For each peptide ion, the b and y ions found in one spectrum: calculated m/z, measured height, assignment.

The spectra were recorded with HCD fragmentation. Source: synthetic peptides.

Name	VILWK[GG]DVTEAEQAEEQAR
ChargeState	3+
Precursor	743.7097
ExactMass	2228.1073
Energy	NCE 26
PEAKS
> 175.119; 0.10 [y1]
> 213.160; 1.00 [b2]
> 246.156; 0.14 [y2]
> 326.244; 0.29 [b3]
> 352.172; 0.02 [y6++]
> 374.215; 0.18 [y3]
> 416.201; 0.10 [y7++]
> 480.723; 0.03 [y8++]
> 503.257; 0.33 [y4]
> 512.323; 0.11 [b4]
> 516.241; 0.07 [y9++]
> 580.763; 0.02 [y10++]
> 599.827; 0.02 [b9++]
> 631.286; 0.06 [y11++]
> 632.300; 0.73 [y5]
> 635.346; 0.06 [b10++]
> 699.867; 0.06 [b11++]
> 703.337; 0.98 [y6]
> 754.461; 0.08 [b5]
> 763.896; 0.03 [b12++]
> 799.415; 0.04 [b13++]
> 831.396; 0.63 [y7]
> 859.403; 0.43 [y14++]
> 869.488; 0.04 [b6]
> 952.443; 0.61 [y15++]
> 960.438; 0.41 [y8]
> 968.556; 0.12 [b7]
> 1008.985; 0.80 [y16++]
> 1031.475; 0.28 [y9]
> 1065.527; 0.03 [y17++]
> 1069.604; 0.06 [b8]
> 1160.518; 0.13 [y10]
> 1198.647; 0.05 [b9]
> 1261.566; 0.19 [y11]
> 1269.684; 0.06 [b10]
> 1360.634; 0.04 [y12]
> 1398.726; 0.05 [b11]
> 1475.661; 0.09 [y13]

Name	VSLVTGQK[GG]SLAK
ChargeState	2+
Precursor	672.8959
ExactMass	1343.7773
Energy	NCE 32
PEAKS
> 147.113; 0.12 [y1]
> 187.108; 0.15 [b2]
> 218.150; 0.06 [y2]
> 300.192; 0.17 [b3]
> 399.260; 0.04 [b4]
> 418.266; 0.10 [y4]
> 473.769; 0.09 [y8++]
> 523.304; 0.07 [y9++]
> 579.846; 0.06 [y10++]
> 623.362; 0.06 [y11++]
> 660.404; 0.11 [y5]
> 788.462; 0.06 [y6]
> 845.484; 0.41 [y7]
> 946.532; 1.00 [y8]
> 1045.600; 0.32 [y9]
> 1158.684; 0.05 [y10]
> 1245.716; 0.05 [y11]

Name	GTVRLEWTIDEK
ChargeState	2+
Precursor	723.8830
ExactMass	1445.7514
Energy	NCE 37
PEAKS
> 147.113; 0.45 [y1]
> 159.076; 0.02 [b2]
> 258.145; 0.74 [b3]
> 276.155; 0.48 [y2]
> 391.182; 0.37 [y3]
> 414.246; 0.12 [b4]
> 421.730; 0.01 [b7++]
> 472.253; 0.04 [b8++]
> 504.266; 0.10 [y4]
> 527.330; 0.04 [b5]
> 605.314; 0.07 [y5]
> 656.373; 0.43 [b6]
> 791.393; 0.06 [y6]
> 842.452; 0.27 [b7]
> 920.436; 0.03 [y7]
> 943.500; 0.44 [b8]
> 1033.520; 0.03 [y8]
> 1056.584; 0.16 [b9]
> 1171.611; 1.00 [b10]
> 1300.653; 0.14 [b11]

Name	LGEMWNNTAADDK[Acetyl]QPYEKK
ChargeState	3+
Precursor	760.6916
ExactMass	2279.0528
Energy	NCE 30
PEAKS
> 147.113; 0.06 [y1]
> 171.113; 0.47 [b2]
> 275.208; 0.21 [y2]
> 300.155; 0.83 [b3]
> 404.250; 0.11 [y3]
> 431.196; 0.16 [b4]
> 539.282; 0.05 [y8++]
> 617.275; 0.04 [b5]
> 632.314; 0.06 [y10++]
> 664.366; 1.00 [y5]
> 667.833; 0.13 [y11++]
> 718.357; 0.21 [y12++]
> 731.318; 0.06 [b6]
> 775.378; 0.34 [y13++]
> 792.425; 0.04 [y6]
> 832.400; 0.61 [y14++]
> 925.439; 0.63 [y15++]
> 962.531; 0.23 [y7]
> 990.960; 0.32 [y16++]
> 1055.481; 0.05 [y17++]
> 1077.557; 0.18 [y8]
> 1083.992; 0.37 [y18++]
> 1192.584; 0.25 [y9]
> 1263.622; 0.34 [y10]
> 1334.659; 0.29 [y11]
> 1549.749; 0.05 [y13]

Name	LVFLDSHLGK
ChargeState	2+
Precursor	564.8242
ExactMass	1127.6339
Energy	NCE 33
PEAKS
> 147.113; 0.24 [y1]
> 204.134; 0.11 [y2]
> 213.160; 0.56 [b2]
> 317.218; 0.10 [y3]
> 360.228; 0.11 [b3]
> 385.214; 0.03 [y7++]
> 454.277; 0.11 [y4]
> 458.748; 0.13 [y8++]
> 541.309; 0.24 [y5]
> 656.336; 0.47 [y6]
> 769.420; 0.40 [y7]
> 812.430; 0.03 [b7]
> 916.489; 1.00 [y8]
> 1015.557; 0.11 [y9]

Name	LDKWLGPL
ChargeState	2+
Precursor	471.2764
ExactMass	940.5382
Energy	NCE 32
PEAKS
> 132.102; 0.03 [y1]
> 229.118; 0.15 [b2]
> 229.155; 1.00 [y2]
> 286.176; 0.40 [y3]
> 357.213; 0.08 [b3]
> 399.260; 0.07 [y4]
> 405.729; 0.04 [b7++]
> 543.293; 0.38 [b4]
> 585.340; 0.08 [y5]
> 656.377; 0.11 [b5]
> 810.451; 0.03 [b7]
> 828.461; 0.48 [y7]

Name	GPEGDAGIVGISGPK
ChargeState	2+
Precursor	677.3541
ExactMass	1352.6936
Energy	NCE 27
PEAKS
> 155.081; 0.38 [b2]
> 244.166; 0.04 [y2]
> 284.124; 0.38 [b3]
> 301.187; 0.09 [y3]
> 341.146; 0.10 [b4]
> 388.219; 0.24 [y4]
> 456.173; 0.33 [b5]
> 501.303; 0.05 [y5]
> 527.210; 0.19 [b6]
> 558.325; 0.47 [y6]
> 584.231; 0.07 [b7]
> 600.317; 0.01 [y13++]
> 648.843; 0.34 [y14++]
> 657.393; 0.68 [y7]
> 697.315; 0.17 [b8]
> 770.477; 0.20 [y8]
> 796.384; 0.12 [b9]
> 827.499; 1.00 [y9]
> 853.405; 0.01 [b10]
> 898.536; 0.65 [y10]
> 966.489; 0.04 [b11]
> 1013.563; 0.31 [y11]
> 1053.521; 0.02 [b12]
> 1070.584; 0.79 [y12]
> 1199.627; 0.36 [y13]

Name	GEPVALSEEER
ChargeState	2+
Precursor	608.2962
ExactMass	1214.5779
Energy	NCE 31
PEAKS
> 175.119; 0.04 [y1]
> 187.071; 0.07 [b2]
> 284.124; 0.06 [b3]
> 304.162; 0.07 [y2]
> 383.193; 0.03 [b4]
> 433.204; 0.03 [y3]
> 454.230; 0.04 [b5]
> 515.264; 0.51 [y9++]
> 562.247; 0.06 [y4]
> 567.314; 0.01 [b6]
> 649.279; 0.35 [y5]
> 762.363; 0.37 [y6]
> 833.400; 1.00 [y7]
> 932.468; 0.22 [y8]
> 1029.521; 0.30 [y9]

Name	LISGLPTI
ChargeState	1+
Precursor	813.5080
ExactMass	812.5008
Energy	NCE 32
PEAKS
> 227.175; 0.07 [b2]
> 233.150; 0.14 [y2]
> 314.207; 0.02 [b3]
> 330.202; 1.00 [y3]
> 371.229; 0.38 [b4]
> 443.286; 0.04 [y4]
> 484.313; 0.10 [b5]
> 581.366; 0.01 [b6]
> 682.413; 0.02 [b7]

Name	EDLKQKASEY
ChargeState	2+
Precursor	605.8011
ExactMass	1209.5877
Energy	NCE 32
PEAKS
> 182.081; 0.54 [y1]
> 245.077; 0.62 [b2]
> 311.124; 0.08 [y2]
> 358.161; 0.08 [b3]
> 398.156; 0.08 [y3]
> 427.224; 0.27 [y7++]
> 450.743; 0.06 [b8++]
> 469.193; 0.05 [y4]
> 483.766; 0.69 [y8++]
> 486.256; 0.06 [b4]
> 515.264; 0.26 [b9++]
> 541.280; 0.17 [y9++]
> 597.288; 1.00 [y5]
> 614.314; 0.19 [b5]
> 725.346; 0.57 [y6]
> 742.409; 0.08 [b6]
> 813.446; 0.12 [b7]
> 853.441; 0.52 [y7]
> 900.479; 0.15 [b8]
> 966.525; 0.15 [y8]
> 1029.521; 0.09 [b9]

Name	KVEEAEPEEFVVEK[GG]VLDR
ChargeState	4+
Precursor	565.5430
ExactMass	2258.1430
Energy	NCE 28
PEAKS
> 175.119; 0.10 [y1]
> 228.171; 0.02 [b2]
> 279.150; 0.01 [b5++]
> 290.146; 0.19 [y2]
> 343.671; 0.02 [b6++]
> 357.213; 0.06 [b3]
> 372.722; 0.11 [y5++]
> 392.198; 0.02 [b7++]
> 403.230; 0.30 [y3]
> 437.243; 0.07 [y6++]
> 486.256; 0.24 [b4]
> 486.777; 0.17 [y7++]
> 502.298; 0.31 [y4]
> 525.279; 0.79 [y12+++]
> 536.311; 0.12 [y8++]
> 557.293; 0.76 [b5]
> 609.846; 0.15 [y9++]
> 674.367; 0.16 [y10++]
> 686.336; 0.90 [b6]
> 738.888; 0.08 [y11++]
> 744.436; 0.18 [y5]
> 787.415; 1.00 [y12++]
> 873.479; 0.33 [y6]
> 912.431; 0.08 [b8]
> 972.547; 0.27 [y7]
> 1041.474; 0.06 [b9]
> 1071.616; 0.08 [y8]
> 1218.684; 0.04 [y9]
> 1347.727; 0.04 [y10]

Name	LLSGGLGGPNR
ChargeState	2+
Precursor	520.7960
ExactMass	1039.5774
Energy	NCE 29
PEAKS
> 175.119; 0.02 [y1]
> 227.175; 0.23 [b2]
> 314.207; 0.03 [b3]
> 386.215; 0.03 [y3]
> 407.712; 0.02 [y9++]
> 428.250; 0.04 [b5]
> 443.236; 0.07 [y4]
> 464.254; 0.05 [y10++]
> 500.258; 0.30 [y5]
> 613.342; 0.07 [y6]
> 670.363; 0.10 [y7]
> 727.385; 0.24 [y8]
> 814.417; 1.00 [y9]
> 927.501; 0.07 [y10]